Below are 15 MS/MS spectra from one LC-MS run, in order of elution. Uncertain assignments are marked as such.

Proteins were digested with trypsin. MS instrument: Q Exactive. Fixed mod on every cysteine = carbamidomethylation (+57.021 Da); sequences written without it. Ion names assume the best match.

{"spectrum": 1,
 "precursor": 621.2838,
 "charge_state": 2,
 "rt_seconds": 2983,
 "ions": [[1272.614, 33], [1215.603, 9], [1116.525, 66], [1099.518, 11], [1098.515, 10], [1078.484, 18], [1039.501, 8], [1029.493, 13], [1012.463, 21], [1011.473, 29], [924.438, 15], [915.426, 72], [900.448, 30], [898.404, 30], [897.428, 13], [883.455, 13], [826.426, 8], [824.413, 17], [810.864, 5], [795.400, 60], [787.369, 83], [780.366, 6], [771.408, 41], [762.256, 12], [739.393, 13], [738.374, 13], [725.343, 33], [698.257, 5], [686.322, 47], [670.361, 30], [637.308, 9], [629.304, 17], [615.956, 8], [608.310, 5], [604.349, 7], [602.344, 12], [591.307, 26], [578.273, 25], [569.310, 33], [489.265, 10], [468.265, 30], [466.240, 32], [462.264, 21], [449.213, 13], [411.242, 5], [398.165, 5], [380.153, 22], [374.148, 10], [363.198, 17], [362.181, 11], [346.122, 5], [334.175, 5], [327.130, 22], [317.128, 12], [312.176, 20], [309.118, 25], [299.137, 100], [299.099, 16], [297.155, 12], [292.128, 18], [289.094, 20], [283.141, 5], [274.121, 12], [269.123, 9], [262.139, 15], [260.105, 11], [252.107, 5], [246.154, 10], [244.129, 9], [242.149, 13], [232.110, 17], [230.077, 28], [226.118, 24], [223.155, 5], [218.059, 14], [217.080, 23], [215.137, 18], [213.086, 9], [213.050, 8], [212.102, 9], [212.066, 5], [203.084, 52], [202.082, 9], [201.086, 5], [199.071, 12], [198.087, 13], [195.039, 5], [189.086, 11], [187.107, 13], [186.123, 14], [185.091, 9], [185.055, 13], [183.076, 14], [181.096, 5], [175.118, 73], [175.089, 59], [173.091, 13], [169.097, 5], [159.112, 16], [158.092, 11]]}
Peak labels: {"175.118": "y1", "363.198": "y3", "462.264": "y4", "591.307": "y5", "738.374": "y6", "795.400": "y7", "924.438": "y8", "1011.473": "y9", "230.077": "b2", "158.092": "y1-NH3", "212.066": "b2-H2O", "213.050": "b2-NH3", "299.099": "b3-H2O", "762.256": "b7-NH3", "202.082": "a2"}
Proposed sequence: DNSEGFEVSTR with an M+1 precursor 0.90
Theoretical neutral mass: 1239.5368 Da

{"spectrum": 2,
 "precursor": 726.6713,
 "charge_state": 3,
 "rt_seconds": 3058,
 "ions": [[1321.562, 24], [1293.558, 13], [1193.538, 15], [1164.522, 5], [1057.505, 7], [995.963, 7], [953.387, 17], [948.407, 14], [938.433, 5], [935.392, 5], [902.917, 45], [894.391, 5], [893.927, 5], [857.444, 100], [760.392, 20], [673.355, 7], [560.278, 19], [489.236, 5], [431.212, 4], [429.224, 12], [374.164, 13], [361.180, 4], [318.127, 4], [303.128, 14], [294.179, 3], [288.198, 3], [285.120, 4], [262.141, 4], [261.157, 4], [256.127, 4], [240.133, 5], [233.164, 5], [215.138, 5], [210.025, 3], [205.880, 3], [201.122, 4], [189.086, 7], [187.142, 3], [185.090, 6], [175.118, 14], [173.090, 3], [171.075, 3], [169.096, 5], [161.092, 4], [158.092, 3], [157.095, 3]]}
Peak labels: {"175.118": "y1", "361.180": "y3", "489.236": "y4", "560.278": "y5", "673.355": "y6", "760.392": "y7", "857.444": "y8", "429.224": "y8^2", "902.917": "y18^2", "938.433": "y19^2", "189.086": "b2", "303.128": "b3", "374.164": "b4", "1321.562": "b14", "158.092": "y1-NH3", "893.927": "y18-H2O^2", "894.391": "y18-NH3^2", "171.075": "b2-H2O", "285.120": "b3-H2O", "161.092": "a2", "1293.558": "a14", "157.095": "internal SP-CO", "169.096": "internal AP", "185.090": "internal SP", "201.122": "internal SL", "240.133": "internal PAA", "256.127": "internal ASP"}
Proposed sequence: TSNAPNTSASPAAEPSLAQGER, carrying a sodium ion in place of a proton (+21.982 Da) at an undetermined site 0.40

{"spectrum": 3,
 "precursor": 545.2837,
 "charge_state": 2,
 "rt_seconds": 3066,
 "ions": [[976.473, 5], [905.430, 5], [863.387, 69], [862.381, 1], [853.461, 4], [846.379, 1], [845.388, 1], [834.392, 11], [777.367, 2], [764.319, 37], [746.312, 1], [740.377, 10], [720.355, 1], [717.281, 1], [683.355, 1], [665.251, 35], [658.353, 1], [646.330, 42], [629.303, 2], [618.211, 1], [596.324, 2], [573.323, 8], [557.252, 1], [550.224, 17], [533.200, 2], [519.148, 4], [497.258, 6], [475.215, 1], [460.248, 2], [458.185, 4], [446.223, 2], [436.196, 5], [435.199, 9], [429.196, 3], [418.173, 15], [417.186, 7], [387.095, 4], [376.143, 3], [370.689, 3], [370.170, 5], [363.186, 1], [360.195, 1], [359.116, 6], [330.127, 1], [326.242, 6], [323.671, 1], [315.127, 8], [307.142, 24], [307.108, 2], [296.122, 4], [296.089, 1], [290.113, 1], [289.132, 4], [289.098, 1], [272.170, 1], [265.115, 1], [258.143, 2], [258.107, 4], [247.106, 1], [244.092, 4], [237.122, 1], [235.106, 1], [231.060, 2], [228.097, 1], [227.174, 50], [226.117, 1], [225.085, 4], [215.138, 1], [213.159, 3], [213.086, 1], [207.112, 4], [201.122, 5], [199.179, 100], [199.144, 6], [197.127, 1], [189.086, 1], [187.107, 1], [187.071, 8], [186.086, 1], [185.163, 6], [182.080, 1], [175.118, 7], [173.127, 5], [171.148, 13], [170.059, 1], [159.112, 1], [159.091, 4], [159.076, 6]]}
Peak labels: -
Proposed sequence: unknown

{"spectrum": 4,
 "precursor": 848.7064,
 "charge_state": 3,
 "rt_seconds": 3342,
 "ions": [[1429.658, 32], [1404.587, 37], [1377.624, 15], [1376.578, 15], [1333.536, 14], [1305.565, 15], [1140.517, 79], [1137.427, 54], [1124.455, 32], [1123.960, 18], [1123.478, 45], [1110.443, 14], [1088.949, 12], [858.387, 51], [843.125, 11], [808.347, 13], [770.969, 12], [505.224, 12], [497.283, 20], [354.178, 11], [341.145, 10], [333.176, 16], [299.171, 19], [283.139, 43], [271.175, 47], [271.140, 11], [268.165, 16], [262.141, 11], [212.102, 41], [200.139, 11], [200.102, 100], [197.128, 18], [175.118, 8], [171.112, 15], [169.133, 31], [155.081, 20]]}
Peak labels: {"262.141": "y2", "333.176": "y3", "505.224": "y5", "858.387": "y9", "1140.517": "y12", "1123.478": "y23^2", "200.102": "b3", "299.171": "b4", "1137.427": "b12", "1333.536": "b14", "1404.587": "b15", "271.175": "a4", "169.133": "internal PV-CO", "171.112": "internal AV", "197.128": "internal PV", "200.139": "internal AK", "212.102": "internal PN", "268.165": "internal APV", "283.139": "internal APN", "354.178": "internal APNA"}
Proposed sequence: GAAVADDEEEGAPVAPNAPNAAGDAKD, carrying a sodium ion in place of a proton (+21.982 Da) at an undetermined site 0.40

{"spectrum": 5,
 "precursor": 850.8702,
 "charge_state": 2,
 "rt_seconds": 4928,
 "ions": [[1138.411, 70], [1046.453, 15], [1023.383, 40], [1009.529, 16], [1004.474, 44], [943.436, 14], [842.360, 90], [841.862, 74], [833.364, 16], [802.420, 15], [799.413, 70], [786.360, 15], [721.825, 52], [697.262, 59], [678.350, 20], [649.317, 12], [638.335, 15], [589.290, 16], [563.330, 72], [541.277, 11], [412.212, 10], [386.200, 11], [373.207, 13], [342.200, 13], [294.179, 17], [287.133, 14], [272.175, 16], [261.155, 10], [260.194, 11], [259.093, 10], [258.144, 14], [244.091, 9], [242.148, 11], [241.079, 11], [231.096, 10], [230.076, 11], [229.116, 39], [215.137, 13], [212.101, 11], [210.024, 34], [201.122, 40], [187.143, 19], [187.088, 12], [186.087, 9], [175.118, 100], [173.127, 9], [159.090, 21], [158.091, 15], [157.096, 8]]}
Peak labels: -
Proposed sequence: no reliable match

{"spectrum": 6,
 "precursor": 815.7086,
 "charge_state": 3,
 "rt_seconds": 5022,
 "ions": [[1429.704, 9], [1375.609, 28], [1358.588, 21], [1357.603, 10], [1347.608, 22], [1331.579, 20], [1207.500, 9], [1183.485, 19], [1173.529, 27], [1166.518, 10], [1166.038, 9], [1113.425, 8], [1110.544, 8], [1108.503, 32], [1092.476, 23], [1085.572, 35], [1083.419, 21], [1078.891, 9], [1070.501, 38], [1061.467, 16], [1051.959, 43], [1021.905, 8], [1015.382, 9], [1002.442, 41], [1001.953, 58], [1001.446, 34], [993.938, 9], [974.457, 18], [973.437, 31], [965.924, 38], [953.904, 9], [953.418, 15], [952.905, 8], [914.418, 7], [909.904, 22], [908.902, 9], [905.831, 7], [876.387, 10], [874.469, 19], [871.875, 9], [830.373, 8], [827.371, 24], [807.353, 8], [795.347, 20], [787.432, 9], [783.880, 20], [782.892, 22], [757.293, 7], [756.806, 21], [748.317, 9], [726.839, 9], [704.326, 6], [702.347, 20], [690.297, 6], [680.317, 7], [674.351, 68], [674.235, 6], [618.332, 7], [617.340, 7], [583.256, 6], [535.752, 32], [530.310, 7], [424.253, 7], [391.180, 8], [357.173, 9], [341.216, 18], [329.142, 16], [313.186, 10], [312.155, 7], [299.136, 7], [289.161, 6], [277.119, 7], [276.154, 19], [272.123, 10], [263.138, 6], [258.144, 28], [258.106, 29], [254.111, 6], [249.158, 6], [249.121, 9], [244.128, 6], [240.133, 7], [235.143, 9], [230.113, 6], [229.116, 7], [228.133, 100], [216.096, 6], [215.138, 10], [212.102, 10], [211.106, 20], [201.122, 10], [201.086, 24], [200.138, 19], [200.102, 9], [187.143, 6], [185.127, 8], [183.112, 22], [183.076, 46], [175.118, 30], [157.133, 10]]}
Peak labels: {"276.154": "y2", "391.180": "y3", "876.387": "y8", "973.437": "y9", "1070.501": "y10", "535.752": "y10^2", "952.905": "y18^2", "1002.442": "y19^2", "1166.518": "y22^2", "185.127": "b2", "313.186": "b3", "1061.467": "b9", "1375.609": "b13", "258.144": "y2-H2O", "993.938": "y19-NH3^2", "1357.603": "b13-H2O", "1358.588": "b13-NH3", "157.133": "a2", "1347.608": "a13", "216.096": "internal GGT", "254.111": "internal PSS-H2O", "272.123": "internal PSS", "312.155": "internal PVD", "329.142": "internal AQE", "357.173": "internal QEV"}
Proposed sequence: IAQEVYGYDVGGTPPSSPVDDEK with a sodium ion in place of a proton (+21.982 Da) (unlocalised) 0.90

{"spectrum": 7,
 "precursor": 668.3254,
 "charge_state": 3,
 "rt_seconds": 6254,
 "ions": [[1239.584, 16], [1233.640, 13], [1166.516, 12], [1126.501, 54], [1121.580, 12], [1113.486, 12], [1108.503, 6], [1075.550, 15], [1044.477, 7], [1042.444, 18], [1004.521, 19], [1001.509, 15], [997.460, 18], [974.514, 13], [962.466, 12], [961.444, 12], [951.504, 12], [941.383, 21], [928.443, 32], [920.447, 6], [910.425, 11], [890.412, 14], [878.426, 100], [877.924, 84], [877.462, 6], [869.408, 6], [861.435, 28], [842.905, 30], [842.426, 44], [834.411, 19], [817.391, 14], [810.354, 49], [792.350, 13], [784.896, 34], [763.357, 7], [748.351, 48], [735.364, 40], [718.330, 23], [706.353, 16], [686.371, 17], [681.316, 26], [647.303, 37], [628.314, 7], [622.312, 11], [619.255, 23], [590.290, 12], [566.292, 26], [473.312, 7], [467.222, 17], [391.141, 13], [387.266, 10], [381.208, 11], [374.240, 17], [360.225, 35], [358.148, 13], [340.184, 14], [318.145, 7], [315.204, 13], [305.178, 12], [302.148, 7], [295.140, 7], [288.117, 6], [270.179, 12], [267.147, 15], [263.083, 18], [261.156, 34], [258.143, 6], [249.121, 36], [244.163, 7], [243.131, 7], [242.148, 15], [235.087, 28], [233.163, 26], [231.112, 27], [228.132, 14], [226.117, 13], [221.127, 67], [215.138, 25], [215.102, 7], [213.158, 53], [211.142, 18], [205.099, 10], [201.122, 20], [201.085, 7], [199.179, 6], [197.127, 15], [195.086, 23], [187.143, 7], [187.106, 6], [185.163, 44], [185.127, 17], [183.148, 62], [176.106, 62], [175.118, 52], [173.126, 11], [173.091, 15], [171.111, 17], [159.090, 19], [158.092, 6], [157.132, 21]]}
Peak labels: -
Proposed sequence: unknown

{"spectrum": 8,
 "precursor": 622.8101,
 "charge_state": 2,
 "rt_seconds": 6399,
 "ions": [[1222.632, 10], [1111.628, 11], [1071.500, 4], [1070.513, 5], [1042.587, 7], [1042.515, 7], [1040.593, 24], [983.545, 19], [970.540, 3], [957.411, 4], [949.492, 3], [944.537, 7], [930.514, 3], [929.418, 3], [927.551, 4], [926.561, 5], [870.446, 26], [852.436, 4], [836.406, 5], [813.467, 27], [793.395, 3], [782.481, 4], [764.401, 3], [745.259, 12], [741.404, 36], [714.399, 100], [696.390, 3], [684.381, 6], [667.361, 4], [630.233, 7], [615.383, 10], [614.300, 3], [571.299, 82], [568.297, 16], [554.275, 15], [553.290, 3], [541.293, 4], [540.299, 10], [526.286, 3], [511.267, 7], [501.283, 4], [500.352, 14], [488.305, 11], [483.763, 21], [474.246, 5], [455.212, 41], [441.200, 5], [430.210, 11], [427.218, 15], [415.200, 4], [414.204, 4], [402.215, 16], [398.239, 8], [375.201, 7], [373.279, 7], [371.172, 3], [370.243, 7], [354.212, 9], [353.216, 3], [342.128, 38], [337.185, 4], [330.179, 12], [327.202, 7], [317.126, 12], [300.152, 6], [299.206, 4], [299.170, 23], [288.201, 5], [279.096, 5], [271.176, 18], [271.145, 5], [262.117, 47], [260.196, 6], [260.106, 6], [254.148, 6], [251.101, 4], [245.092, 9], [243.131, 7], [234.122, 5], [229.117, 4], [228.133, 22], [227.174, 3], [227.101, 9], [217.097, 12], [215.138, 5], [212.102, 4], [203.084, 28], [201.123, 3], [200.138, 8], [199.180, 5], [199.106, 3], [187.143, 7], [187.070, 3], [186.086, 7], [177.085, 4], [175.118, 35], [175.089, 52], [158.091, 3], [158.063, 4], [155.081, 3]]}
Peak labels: -
Proposed sequence: unknown

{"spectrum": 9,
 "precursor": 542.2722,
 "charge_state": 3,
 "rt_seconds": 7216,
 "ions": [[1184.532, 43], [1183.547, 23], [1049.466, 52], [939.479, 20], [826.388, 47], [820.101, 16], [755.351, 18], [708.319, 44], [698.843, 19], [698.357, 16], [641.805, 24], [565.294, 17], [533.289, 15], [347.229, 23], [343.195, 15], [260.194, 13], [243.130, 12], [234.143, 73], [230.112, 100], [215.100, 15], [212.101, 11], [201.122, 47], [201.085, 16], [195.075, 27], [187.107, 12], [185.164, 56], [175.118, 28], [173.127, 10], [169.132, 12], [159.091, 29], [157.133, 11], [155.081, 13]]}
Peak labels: {"234.143": "y2", "347.229": "y3", "533.289": "y5", "755.351": "y7", "826.388": "y8", "939.479": "y9", "1183.547": "y11", "641.805": "y12^2", "698.357": "y13^2", "230.112": "b2", "343.195": "b3", "212.101": "b2-H2O", "173.127": "internal IS-CO", "187.107": "internal VD-CO", "201.122": "internal IS", "215.100": "internal VD"}
Proposed sequence: TQLVDEIAEAADISK + a sodium ion in place of a proton (+21.982 Da) (site open) 0.90

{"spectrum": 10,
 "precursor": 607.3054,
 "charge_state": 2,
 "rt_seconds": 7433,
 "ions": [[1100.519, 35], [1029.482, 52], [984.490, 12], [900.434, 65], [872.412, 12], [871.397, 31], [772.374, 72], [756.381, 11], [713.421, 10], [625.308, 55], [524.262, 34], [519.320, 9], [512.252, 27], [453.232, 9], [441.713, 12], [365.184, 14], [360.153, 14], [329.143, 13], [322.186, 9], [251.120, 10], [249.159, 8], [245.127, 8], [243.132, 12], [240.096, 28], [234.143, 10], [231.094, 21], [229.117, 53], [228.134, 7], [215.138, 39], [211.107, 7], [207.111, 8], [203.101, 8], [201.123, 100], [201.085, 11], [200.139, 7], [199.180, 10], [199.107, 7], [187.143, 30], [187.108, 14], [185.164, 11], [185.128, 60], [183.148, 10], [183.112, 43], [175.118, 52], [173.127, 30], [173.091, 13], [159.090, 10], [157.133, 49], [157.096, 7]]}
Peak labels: {"234.143": "y2", "365.184": "y3", "512.252": "y4", "756.381": "y6", "871.397": "y7", "984.490": "y8", "229.117": "b2", "211.107": "b2-H2O", "201.123": "a2"}
Proposed sequence: EVIDLMFMSK with an M+1 precursor 0.99
Theoretical neutral mass: 1211.5930 Da

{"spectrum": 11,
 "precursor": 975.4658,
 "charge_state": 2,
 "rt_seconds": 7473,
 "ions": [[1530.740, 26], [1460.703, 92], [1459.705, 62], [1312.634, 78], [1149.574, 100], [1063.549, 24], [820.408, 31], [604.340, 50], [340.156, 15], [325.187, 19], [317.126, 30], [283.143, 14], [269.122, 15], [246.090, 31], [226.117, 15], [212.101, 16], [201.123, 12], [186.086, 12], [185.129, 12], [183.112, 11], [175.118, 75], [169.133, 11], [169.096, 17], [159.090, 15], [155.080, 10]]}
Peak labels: {"175.118": "y1", "604.340": "y5", "820.408": "y7", "1149.574": "y10", "1312.634": "y11", "1459.705": "y12", "1530.740": "y13", "246.090": "b2", "317.126": "b3", "186.086": "internal NA", "1460.703": "y12+i"}
Proposed sequence: MNATAFYSEITDLQTSR with an M+2 precursor 0.99
Theoretical neutral mass: 1946.9044 Da

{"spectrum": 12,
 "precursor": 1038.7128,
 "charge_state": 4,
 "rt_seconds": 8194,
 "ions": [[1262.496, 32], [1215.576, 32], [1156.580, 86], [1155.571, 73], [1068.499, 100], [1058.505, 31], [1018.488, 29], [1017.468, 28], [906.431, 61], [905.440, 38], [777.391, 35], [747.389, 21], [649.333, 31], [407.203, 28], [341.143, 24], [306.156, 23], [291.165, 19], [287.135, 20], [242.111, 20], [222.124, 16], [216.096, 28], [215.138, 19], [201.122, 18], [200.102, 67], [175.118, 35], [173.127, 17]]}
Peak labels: {"175.118": "y1", "306.156": "y2", "407.203": "y3", "649.333": "y5", "777.391": "y6", "905.440": "y7", "1068.499": "y8", "1215.576": "y9", "200.102": "b3", "287.135": "b4", "215.138": "internal LT", "216.096": "internal SQ"}
Proposed sequence: GAASPSFNELFM(+15.99)SADNANHPFADDPTSQFYQQELTMR with an M+1 precursor 0.75

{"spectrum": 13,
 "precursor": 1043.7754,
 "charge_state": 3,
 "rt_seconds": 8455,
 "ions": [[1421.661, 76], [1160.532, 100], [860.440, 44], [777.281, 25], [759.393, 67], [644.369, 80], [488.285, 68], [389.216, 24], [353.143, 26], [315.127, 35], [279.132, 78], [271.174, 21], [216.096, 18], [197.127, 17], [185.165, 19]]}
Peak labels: {"488.285": "y4", "644.369": "y6", "759.393": "y7", "860.440": "y8", "1160.532": "y11", "315.127": "b3", "777.281": "b7", "216.096": "a2"}
Proposed sequence: QDAMEMAADAQEESTDMLNDATDGVNNLK with an M+2 precursor 0.85; or QDAMEMAADAQ(+0.98)EESTDMLNDATDGVNNLK with an M+1 precursor 0.05
Either deamidation, or the instrument picked a heavier isotope.
Theoretical neutral mass: 3126.3064 Da

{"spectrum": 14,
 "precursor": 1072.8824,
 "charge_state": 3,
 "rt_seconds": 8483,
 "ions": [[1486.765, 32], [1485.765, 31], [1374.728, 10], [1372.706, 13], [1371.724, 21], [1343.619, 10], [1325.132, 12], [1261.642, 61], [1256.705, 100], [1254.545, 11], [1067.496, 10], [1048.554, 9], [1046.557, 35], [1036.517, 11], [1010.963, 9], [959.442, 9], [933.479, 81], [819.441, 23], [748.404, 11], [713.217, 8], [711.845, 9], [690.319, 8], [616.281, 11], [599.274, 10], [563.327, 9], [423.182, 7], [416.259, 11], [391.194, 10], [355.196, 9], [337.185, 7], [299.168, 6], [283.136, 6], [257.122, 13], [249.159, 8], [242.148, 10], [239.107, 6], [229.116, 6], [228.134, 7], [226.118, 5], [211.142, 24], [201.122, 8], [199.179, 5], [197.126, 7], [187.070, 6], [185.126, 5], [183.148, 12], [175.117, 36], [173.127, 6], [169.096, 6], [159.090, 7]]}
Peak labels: {"175.117": "y1", "416.259": "y4", "563.327": "y5", "748.404": "y7", "819.441": "y8", "933.479": "y9", "1046.557": "y10", "1256.705": "y12", "1371.724": "y13", "1485.765": "y14", "169.096": "b2", "355.196": "b4", "337.185": "b4-H2O", "1343.619": "b14-H2O", "228.134": "a3", "173.127": "internal SL-CO", "183.148": "internal PL-CO", "201.122": "internal SL", "211.142": "internal PL", "242.148": "internal LQ", "257.122": "internal QQ", "299.168": "internal INA", "690.319": "internal PSVFMQ", "1486.765": "y14+i"}
Proposed sequence: APSVFMQNGGATSLQQLNDPLINANAFAAVR with an M+1 precursor 0.80; or APSVFMQN(+0.98)GGATSLQQLNDPLINANAFAAVR 0.05
Either deamidation, or the instrument picked a heavier isotope.

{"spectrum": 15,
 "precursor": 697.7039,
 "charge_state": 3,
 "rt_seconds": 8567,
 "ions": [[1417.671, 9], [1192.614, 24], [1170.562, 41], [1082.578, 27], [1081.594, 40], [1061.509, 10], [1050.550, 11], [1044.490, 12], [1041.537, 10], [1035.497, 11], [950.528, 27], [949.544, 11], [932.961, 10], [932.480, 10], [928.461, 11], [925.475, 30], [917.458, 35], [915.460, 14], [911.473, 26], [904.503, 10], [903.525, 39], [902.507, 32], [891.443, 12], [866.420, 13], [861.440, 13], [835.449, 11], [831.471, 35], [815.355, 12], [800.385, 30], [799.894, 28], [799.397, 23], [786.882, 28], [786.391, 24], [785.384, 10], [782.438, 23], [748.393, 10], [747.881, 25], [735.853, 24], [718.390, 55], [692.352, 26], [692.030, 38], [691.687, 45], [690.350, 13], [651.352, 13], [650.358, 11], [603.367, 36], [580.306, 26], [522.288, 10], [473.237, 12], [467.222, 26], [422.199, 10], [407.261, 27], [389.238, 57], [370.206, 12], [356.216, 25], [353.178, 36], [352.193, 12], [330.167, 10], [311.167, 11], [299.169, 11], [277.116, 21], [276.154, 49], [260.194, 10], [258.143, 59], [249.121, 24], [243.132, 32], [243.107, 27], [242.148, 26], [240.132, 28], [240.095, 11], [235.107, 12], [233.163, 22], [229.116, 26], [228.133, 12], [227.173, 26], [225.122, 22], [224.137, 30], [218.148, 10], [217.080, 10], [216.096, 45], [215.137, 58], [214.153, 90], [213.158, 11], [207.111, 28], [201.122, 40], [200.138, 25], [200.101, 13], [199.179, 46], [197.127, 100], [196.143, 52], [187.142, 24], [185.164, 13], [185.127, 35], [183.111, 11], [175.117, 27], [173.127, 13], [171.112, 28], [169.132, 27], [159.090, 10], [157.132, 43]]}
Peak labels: {"276.154": "y2", "389.238": "y3", "603.367": "y5", "718.390": "y6", "831.471": "y7", "902.507": "y8", "580.306": "y10^2", "747.881": "y13^2", "861.440": "y15^2", "925.475": "y16^2", "242.148": "b2", "370.206": "b3", "932.480": "b8", "1061.509": "b9", "258.143": "y2-H2O", "224.137": "b2-H2O", "225.122": "b2-NH3", "352.193": "b3-H2O", "353.178": "b3-NH3", "467.222": "b4-NH3", "650.358": "b6-H2O", "651.352": "b6-NH3", "915.460": "b8-NH3", "1044.490": "b9-NH3", "214.153": "a2", "691.687": "precursor-H2O^3", "692.030": "precursor-NH3^3", "299.169": "internal NLA", "356.216": "internal ILE"}
Proposed sequence: QIQNLALEEQAIDTILEK with a sodium ion in place of a proton (+21.982 Da); the site is not settled 0.90